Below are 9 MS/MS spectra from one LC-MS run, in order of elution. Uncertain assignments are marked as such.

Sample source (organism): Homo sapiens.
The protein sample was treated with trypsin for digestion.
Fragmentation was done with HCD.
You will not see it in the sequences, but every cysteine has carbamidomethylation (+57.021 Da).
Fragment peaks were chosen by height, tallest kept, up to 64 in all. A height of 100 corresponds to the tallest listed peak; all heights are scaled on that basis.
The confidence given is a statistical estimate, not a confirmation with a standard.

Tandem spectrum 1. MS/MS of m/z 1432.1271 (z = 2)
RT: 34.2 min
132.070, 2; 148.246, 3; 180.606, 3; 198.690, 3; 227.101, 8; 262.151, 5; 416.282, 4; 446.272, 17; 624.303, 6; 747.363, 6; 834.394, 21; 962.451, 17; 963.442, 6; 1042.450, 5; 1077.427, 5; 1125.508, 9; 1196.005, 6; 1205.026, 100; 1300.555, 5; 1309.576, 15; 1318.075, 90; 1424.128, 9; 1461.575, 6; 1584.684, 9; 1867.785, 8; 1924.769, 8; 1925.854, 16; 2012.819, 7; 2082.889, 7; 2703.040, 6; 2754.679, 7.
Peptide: EVPEPGTAASGPGEGEGSEYGASGEDALSR
Confidence: strong
Modified residues: none; From protein: Activating molecule in BECN1-regulated autophagy protein 1 (AMBRA1, Q9C0C7); Residues whose order the peaks leave open: E1-V2, P3-E4, P5-A8, A9-G11, P12-E14, G15-E19, G21-A22, G24-D26, A27-L28, S29-R30
Matched peaks:
227.101 PE internal
262.151 y2
446.272 y4
747.363 y7
834.394 y8
962.451 y10
1125.508 y11
1196.005 y26-H2O²⁺
1205.026 y26²⁺
1309.576 y28-NH3²⁺
1318.075 y28²⁺
1584.684 y16
1867.785 y19
2082.889 y22

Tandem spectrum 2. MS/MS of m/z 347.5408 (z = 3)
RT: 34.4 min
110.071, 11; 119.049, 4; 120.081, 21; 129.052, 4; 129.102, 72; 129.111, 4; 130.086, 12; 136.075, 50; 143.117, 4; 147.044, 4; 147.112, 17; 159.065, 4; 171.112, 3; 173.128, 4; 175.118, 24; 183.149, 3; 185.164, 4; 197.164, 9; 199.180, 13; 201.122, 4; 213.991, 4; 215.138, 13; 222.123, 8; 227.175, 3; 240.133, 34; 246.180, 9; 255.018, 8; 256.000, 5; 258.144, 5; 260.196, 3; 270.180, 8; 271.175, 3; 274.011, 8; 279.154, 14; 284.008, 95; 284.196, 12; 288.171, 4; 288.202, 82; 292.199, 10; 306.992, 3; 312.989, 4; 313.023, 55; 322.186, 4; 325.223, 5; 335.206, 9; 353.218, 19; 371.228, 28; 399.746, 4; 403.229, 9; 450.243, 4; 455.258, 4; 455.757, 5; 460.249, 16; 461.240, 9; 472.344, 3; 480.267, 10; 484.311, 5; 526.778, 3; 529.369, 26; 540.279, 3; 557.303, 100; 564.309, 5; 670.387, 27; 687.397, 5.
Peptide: LEKLPGDLR
Confidence: very strong
Modified residues: none; From protein: ATP-dependent RNA helicase homolog DQX1 (DQX1, Q8TE96); Residues whose order the peaks leave open: L1-E2
Matched peaks:
175.118 y1
215.138 a2
271.175 y2-NH3
279.154 y5²⁺
288.202 y2
353.218 b3-H2O
371.228 b3
399.746 y7²⁺
403.229 y3
455.258 y8-H2O²⁺
460.249 y4
484.311 b4
540.279 y5-NH3
557.303 y5
670.387 y6

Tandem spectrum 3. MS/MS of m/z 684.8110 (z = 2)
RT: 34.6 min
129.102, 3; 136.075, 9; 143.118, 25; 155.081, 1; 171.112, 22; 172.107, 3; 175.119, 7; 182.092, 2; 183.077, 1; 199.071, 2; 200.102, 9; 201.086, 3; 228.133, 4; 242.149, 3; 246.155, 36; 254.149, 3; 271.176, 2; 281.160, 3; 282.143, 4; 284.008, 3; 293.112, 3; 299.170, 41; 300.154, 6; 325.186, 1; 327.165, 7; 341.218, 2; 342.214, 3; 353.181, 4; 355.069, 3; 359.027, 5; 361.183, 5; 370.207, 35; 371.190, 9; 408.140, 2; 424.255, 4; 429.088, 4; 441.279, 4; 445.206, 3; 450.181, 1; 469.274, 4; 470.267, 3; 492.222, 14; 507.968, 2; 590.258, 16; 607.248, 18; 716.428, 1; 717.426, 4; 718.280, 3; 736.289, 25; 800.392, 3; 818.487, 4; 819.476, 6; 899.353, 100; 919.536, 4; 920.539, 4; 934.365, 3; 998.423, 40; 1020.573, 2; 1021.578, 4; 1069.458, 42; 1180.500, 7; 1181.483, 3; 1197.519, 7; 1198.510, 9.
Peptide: AVQAVYEDMDAR isolated at M+1
Confidence: strong
Modified residues: none; From protein: ATP-dependent RNA helicase homolog DQX1 (DQX1, Q8TE96); Residues whose order the peaks leave open: A1-V2
Matched peaks:
136.075 Y immonium
143.118 a2
171.112 b2
172.107 QA-CO internal
175.119 y1
200.102 QA internal
228.133 VQ internal
246.155 y2
271.176 a3
281.160 b3-H2O
282.143 b3-NH3
293.112 YE internal
299.170 b3
342.214 a4
353.181 b4-NH3
361.183 y3
370.207 b4
408.140 YED internal
441.279 a5
450.181 y7²⁺
469.274 b5
492.222 y4
590.258 y10-H2O²⁺
607.248 y5
718.280 y6-H2O
736.289 y6
899.353 y7
998.423 y8
1069.458 y9
1180.500 y10-NH3
1197.519 y10

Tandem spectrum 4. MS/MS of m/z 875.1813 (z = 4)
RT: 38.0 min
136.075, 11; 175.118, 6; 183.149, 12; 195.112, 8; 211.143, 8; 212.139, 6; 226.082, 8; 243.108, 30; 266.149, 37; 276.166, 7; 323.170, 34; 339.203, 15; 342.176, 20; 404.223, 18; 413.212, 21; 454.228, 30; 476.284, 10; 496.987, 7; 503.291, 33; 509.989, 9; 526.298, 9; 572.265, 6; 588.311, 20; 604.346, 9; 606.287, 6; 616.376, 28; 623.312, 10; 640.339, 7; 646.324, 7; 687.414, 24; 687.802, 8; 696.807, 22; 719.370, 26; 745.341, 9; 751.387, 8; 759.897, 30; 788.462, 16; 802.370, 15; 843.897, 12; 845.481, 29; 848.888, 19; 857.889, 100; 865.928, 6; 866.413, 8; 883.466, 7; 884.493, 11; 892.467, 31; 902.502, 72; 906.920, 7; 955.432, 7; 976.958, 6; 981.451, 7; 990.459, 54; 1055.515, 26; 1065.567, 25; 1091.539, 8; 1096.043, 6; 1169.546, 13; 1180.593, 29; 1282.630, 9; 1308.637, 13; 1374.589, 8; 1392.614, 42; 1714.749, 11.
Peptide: EDTGVHSQTHTQAPPQPPAPLQDYGGTAIVQTR
Confidence: very strong
Modified residues: none; From protein: Protein PRR14L (PRR14L, Q5THK1); Residues whose order the peaks leave open: E1-A13, P15-Q16, P17-A19, P20-L21
Matched peaks:
136.075 Y immonium
175.118 y1
183.149 PL-CO internal
195.112 PP internal
211.143 PL internal
266.149 APP internal
276.166 y2
323.170 PPQ internal
339.203 PLQ internal
404.223 y3
454.228 PLQD internal
476.284 PPAPL internal
503.291 y4
572.265 b16³⁺
588.311 PPQPPA internal
604.346 PPAPLQ internal
616.376 y5
687.414 y6
687.802 b13-H2O²⁺
696.807 b13²⁺
745.341 b14²⁺
751.387 y14-NH3²⁺
759.897 y14²⁺
788.462 y7
845.481 y8
848.888 b16-H2O²⁺
857.889 b16²⁺
883.466 y17-H2O²⁺
884.493 y9-H2O
892.467 y17²⁺
902.502 y9
981.451 b19-H2O²⁺
990.459 b19²⁺
1065.567 y10
1180.593 y11
1308.637 y12
1374.589 b13-H2O
1392.614 b13

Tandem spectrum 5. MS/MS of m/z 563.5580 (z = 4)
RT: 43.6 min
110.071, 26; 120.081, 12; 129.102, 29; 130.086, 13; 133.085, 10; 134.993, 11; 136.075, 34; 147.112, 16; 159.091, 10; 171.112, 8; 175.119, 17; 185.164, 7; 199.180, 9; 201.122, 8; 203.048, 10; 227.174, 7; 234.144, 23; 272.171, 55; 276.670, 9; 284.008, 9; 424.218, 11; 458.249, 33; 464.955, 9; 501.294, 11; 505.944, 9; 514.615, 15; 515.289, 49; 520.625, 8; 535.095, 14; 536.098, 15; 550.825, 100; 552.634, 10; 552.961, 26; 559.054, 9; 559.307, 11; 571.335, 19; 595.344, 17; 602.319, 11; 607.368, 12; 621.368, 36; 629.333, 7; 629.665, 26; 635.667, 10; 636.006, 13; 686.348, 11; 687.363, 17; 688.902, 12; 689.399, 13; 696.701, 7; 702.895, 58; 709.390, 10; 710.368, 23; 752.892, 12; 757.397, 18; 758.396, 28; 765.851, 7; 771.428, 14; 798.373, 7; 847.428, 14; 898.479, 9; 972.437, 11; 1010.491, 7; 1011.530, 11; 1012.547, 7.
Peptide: RAPARPPPWVLYHN[Deamidated]FTISK
Confidence: very strong
Modified residues: deamidation on N14; From protein: ATP-dependent RNA helicase homolog DQX1 (DQX1, Q8TE96); Residues whose order the peaks leave open: R1-A2, P3-R5, P6-W9, V10-L11, F15-T16
Matched peaks:
110.071 H immonium
120.081 F immonium
129.102 y1-H2O
130.086 y1-NH3
136.075 Y immonium
147.112 y1
159.091 W immonium
201.122 IS internal
234.144 y2
276.670 b5²⁺
424.218 y7²⁺
514.615 b13³⁺
515.289 b9²⁺
552.961 b14³⁺
559.054 parent-H2O⁴⁺
559.307 parent-H2O⁴⁺ M+1
595.344 y5
621.368 b11²⁺
635.667 b16³⁺
636.006 b16³⁺ M+1
702.895 b12²⁺
710.368 y6
771.428 b13²⁺
847.428 y7
1010.491 y8
1012.547 y17²⁺

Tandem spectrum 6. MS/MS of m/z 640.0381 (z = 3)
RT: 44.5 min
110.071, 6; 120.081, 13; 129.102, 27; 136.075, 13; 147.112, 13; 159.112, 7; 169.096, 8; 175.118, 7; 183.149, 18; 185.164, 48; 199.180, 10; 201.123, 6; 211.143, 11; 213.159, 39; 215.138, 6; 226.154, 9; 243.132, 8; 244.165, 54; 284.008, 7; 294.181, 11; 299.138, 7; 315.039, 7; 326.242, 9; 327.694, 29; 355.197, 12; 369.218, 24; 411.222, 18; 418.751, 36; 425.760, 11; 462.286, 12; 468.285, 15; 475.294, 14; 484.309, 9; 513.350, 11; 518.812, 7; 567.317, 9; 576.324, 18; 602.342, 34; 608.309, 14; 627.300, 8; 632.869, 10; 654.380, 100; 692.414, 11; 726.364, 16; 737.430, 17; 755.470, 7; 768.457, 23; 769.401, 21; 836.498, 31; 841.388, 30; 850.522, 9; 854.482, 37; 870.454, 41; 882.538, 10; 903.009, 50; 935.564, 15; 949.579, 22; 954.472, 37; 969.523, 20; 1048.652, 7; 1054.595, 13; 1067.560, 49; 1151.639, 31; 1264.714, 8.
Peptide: LPGDLRVVVVTDPALEPK
Confidence: very strong
Modified residues: none; From protein: ATP-dependent RNA helicase homolog DQX1 (DQX1, Q8TE96); Residues whose order the peaks leave open: G3-D4, L5-V8, P13-E16
Matched peaks:
129.102 y1-H2O
147.112 y1
169.096 PA internal
183.149 a2
201.123 VT internal
211.143 b2
215.138 LE-CO internal
226.154 y2-H2O
243.132 LE internal
244.165 y2
327.694 y6²⁺
355.197 y3-H2O
411.222 PALE internal
425.760 b8²⁺
468.285 y4-H2O
475.294 b9²⁺
602.342 y17³⁺
632.869 b12²⁺
654.380 y6
768.457 y14²⁺
769.401 y7
854.482 y16²⁺
870.454 y8
903.009 y17²⁺
949.579 b9
969.523 y9
1048.652 b10
1264.714 b12

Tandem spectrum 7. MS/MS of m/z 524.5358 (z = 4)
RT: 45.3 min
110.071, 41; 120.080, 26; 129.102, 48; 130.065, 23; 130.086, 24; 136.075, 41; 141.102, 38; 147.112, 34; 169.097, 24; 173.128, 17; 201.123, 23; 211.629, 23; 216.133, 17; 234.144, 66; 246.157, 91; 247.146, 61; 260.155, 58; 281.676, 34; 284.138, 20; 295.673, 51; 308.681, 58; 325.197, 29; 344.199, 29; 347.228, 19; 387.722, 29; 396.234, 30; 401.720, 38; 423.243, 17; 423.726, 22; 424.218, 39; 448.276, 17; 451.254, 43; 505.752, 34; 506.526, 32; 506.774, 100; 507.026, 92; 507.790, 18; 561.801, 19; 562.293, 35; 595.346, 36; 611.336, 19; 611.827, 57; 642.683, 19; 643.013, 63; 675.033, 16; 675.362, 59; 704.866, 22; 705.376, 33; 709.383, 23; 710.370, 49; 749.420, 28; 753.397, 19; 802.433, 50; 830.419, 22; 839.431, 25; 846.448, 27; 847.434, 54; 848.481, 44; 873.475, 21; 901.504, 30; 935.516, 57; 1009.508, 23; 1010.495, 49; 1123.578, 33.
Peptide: APARPPPWVLYHN[Deamidated]FTISK
Confidence: strong
Modified residues: deamidation on N13; From protein: ATP-dependent RNA helicase homolog DQX1 (DQX1, Q8TE96); Residues whose order the peaks leave open: A3-R4
Matched peaks:
110.071 H immonium
120.080 F immonium
129.102 y1-H2O
130.086 y1-NH3
136.075 Y immonium
141.102 a2
147.112 y1
169.097 b2
173.128 IS-CO internal
201.123 IS internal
216.133 y2-H2O
234.144 y2
247.146 b5²⁺
284.138 PW internal
295.673 b6²⁺
325.197 PAR internal
344.199 b7²⁺
347.228 y3
396.234 b4
424.218 y7²⁺
448.276 y4
505.752 y8²⁺
506.774 y17⁴⁺
507.026 y17⁴⁺ M+1
562.293 y9²⁺
595.346 y5
611.827 y10²⁺
643.013 y16³⁺
675.362 y17³⁺
704.866 y11²⁺
710.370 y6
753.397 y12²⁺
847.434 y7
873.475 b8
1010.495 y8
1123.578 y9

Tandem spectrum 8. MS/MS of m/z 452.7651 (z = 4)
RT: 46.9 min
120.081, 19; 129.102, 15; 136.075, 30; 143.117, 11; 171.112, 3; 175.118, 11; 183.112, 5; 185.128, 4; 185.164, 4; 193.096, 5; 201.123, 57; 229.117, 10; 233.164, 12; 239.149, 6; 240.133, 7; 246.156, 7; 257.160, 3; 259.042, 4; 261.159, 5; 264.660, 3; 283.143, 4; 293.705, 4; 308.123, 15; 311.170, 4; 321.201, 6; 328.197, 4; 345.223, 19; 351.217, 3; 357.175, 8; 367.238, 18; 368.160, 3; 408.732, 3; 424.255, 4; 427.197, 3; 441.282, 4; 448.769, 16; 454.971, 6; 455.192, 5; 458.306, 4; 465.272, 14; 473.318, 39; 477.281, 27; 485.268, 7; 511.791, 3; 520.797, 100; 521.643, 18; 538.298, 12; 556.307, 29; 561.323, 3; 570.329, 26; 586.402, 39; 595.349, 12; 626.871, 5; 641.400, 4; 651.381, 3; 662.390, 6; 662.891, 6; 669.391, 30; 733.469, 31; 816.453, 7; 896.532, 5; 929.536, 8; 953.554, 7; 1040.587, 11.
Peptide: DLQKALVSGYFLKVAR
Confidence: very strong
Modified residues: none; From protein: ATP-dependent RNA helicase homolog DQX1 (DQX1, Q8TE96); Residues whose order the peaks leave open: D1-L2
Matched peaks:
120.081 F immonium
136.075 Y immonium
143.117 VA-CO internal
171.112 VA internal
175.118 y1
185.128 AL internal
201.123 a2
229.117 b2
233.164 FL-CO internal
246.156 y2
257.160 QK internal
261.159 FL internal
293.705 y5²⁺
308.123 SGY internal
328.197 y3-NH3
345.223 y3
357.175 b3
367.238 y6²⁺
368.160 GYF internal
441.282 LQKA internal
448.769 y7²⁺
455.192 SGYF internal
473.318 y4
477.281 y8²⁺
485.268 b4
511.791 y9-H2O²⁺
520.797 y9²⁺
556.307 b5
561.323 y10-H2O²⁺
570.329 y10²⁺
586.402 y5
626.871 y11²⁺
641.400 a6
651.381 b6-H2O
662.390 y12²⁺
662.891 y12²⁺ M+1
669.391 b6
733.469 y6
896.532 y7
953.554 y8
1040.587 y9

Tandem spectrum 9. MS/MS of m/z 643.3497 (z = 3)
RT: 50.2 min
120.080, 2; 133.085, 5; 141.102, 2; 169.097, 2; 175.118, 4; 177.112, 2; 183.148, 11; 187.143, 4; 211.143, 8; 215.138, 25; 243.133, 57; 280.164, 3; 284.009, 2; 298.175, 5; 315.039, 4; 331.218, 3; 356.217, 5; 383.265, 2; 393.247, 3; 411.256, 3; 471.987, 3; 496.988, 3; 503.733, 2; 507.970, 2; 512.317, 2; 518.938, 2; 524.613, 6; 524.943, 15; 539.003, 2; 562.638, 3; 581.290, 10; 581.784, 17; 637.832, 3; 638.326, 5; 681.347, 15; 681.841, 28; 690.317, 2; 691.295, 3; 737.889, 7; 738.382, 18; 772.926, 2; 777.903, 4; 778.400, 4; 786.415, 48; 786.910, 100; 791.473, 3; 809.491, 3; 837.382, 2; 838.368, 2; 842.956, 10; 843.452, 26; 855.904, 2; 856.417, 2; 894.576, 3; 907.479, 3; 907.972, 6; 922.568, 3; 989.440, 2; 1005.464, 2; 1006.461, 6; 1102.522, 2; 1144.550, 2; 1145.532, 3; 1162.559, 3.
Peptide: IELPLSLPAFGSEQN[Deamidated]RR
Confidence: weak
Close rivals: IELPLSLPAFGSEQ[Deamidated]NRR (very weak)
Same sequence; the site is what is uncertain.
From protein: ATP-dependent RNA helicase homolog DQX1 (DQX1, Q8TE96)
Matched peaks (top candidate):
120.080 F immonium
141.102 PA-CO internal
169.097 PA internal
175.118 y1
183.148 LP-CO internal
211.143 LP internal
215.138 a2
243.133 b2
280.164 PLS-H2O internal
298.175 PLS internal
331.218 y2
356.217 b3
524.943 y14³⁺
562.638 y15³⁺
581.784 y10²⁺
638.326 y11²⁺
681.841 y12²⁺
738.382 y13²⁺
777.903 y14-H2O²⁺
778.400 y14-NH3²⁺
786.910 y14²⁺
843.452 y15²⁺
907.972 y16²⁺
1144.550 y10-H2O
1145.532 y10-NH3
1162.559 y10